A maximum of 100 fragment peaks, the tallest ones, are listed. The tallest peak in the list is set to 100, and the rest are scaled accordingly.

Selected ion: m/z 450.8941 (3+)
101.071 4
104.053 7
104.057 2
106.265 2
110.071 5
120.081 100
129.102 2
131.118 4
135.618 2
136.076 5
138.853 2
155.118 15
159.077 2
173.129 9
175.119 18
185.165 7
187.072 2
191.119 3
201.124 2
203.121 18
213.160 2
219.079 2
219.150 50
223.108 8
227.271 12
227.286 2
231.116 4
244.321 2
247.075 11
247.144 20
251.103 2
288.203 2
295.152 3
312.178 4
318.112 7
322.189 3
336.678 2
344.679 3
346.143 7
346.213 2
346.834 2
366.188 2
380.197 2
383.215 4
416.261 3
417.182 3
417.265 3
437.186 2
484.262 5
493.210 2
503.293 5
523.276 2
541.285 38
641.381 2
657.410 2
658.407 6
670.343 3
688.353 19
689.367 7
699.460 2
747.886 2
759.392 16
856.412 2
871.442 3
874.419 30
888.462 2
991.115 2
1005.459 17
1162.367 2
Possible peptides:
  VFVMDAFGTAHR (0.99)
PTMs: none
Measured neutral mass: 1349.660 Da
Order not fixed by the main ion series: V1-F2
Ion assignments: 175.119 y1; 312.178 y2; 383.215 y3; 484.262 y4; 541.285 y5; 688.353 y6; 344.679 y6^2; 759.392 y7; 380.197 y7^2; 874.419 y8; 1005.459 y9; 247.144 b2; 346.213 b3; 295.152 y2-NH3; 366.188 y3-NH3; 523.276 y5-H2O; 670.343 y6-H2O; 856.412 y8-H2O; 219.150 a2; 159.077 internal GT; 187.072 internal DA; 203.121 internal VM-CO; 219.079 internal MD-CO; 231.116 internal VM; 247.075 internal MD; 318.112 internal MDA; 346.143 internal VMD; 417.182 internal VMDA; 493.210 internal FVMD; 104.053 imm. M; 110.071 imm. H; 120.081 imm. F

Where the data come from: Digestion protease: trypsin. Acquired with HCD fragmentation.